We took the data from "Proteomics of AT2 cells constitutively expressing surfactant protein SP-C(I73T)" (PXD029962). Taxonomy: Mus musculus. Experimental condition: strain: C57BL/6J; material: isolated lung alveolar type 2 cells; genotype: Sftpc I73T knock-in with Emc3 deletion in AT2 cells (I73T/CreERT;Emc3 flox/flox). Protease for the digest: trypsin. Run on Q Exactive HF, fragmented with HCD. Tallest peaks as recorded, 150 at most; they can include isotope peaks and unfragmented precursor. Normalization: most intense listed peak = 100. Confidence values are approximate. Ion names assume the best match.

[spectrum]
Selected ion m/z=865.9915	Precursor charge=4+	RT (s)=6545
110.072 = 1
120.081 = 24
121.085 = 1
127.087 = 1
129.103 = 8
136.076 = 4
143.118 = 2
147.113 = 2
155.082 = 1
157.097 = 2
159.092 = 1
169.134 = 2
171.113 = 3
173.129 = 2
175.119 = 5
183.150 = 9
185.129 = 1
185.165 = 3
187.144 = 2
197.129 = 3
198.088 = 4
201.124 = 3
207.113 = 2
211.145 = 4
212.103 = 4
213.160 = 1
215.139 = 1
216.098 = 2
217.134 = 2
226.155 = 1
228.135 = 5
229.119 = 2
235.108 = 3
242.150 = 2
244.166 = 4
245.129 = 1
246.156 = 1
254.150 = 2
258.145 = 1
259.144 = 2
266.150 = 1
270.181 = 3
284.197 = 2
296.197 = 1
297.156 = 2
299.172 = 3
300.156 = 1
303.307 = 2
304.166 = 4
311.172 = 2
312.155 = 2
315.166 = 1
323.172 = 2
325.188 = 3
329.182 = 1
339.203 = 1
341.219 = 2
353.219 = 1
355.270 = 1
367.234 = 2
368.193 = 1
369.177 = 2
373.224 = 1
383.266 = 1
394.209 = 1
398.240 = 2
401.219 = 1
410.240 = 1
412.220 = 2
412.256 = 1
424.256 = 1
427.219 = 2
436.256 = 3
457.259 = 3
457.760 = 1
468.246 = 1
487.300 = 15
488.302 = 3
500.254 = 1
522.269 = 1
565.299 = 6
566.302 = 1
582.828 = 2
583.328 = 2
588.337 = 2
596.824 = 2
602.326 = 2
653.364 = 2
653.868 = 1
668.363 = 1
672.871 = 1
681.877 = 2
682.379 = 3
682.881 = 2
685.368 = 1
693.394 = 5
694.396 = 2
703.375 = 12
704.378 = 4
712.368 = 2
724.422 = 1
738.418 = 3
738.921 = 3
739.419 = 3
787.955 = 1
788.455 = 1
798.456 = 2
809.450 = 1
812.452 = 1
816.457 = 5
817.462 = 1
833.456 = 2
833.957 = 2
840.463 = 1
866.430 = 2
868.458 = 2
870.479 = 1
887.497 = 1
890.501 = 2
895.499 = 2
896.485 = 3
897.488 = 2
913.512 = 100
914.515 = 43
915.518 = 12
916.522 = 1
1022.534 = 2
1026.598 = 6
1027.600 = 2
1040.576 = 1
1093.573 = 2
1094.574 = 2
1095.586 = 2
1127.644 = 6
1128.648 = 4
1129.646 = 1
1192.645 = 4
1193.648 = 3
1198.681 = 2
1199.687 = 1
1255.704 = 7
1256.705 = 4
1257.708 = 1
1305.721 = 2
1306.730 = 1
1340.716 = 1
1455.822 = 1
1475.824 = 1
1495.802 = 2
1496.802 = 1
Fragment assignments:
120.081,immonium F
121.085,immonium F 13C
129.103,a2
143.118,int AV-CO
157.097,b2
171.113,int AV
173.129,int SL-CO
175.119,y1
183.150,int IP-CO
185.165,int VI-CO
187.144,int TI-CO
197.129,int TI-H2O
198.088,int QS-H2O
201.124,int SL
211.145,int IP
213.160,int VI
215.139,int TI
216.098,int QS
217.134,int FP-CO
226.155,int KP
228.135,int VQ
229.119,int DL
242.150,int QL
245.129,int FP
246.156,y2
258.145,int EK
270.181,int VIG
284.197,int AVI
297.156,int VQS-H2O
304.166,b3
311.172,int QSL-H2O
315.166,int VQS
323.172,int PPQ
329.182,int QSL
339.203,int PQL
341.219,int LVQ
373.224,a4
383.266,int VIGL
398.240,int GLVQ
401.219,b4
427.219,int PITD
436.256,int PPQL
457.259,y8²⁺
457.760,y8²⁺ 13C
468.246,int PQLE
487.300,y4
488.302,y4 13C
500.254,int PTMAV
565.299,int PPQLE
566.302,int PPQLE 13C
602.326,y5
668.363,int PITDLQ
685.368,y6-H2O
693.394,int PPQLEK
694.396,int PPQLEK 13C
703.375,y6
704.378,y6 13C
739.419,b7
798.456,y7-H2O
816.457,y7
817.462,y7 13C
833.456,b16²⁺
833.957,b16²⁺ 13C
840.463,a8
868.458,b8
895.499,y8-H2O
896.485,y8-NH3
897.488,y8-NH3 13C
913.512,y8
914.515,y8 13C
915.518,y8 13C2
916.522,y8 13C3
1026.598,y9
1027.600,y9 13C
1127.644,y10
1128.648,y10 13C
1129.646,y10 13C2
1198.681,y11
1199.687,y11 13C
1255.704,y12
1256.705,y12 13C
1257.708,y12 13C2
1455.822,y14
1495.802,b14
1496.802,b14 13C
Likeliest peptide: GVFPPQLEKPTMAVIGLVQSLGATIPITDLQAR
Estimated confidence: confident, 99%
Formula: C157H262N40O45S
Calculated monoisotopic mass: 3459.9163 Da
Precursor mass error: +5.9 ppm
Share of listed intensity explained: 77%
Protein match: Flavin-containing monooxygenase 3 (Fmo3, P97501)
Residues: 355-387
Protein's organism: Mus musculus
Neutral mass: 3459.937 Da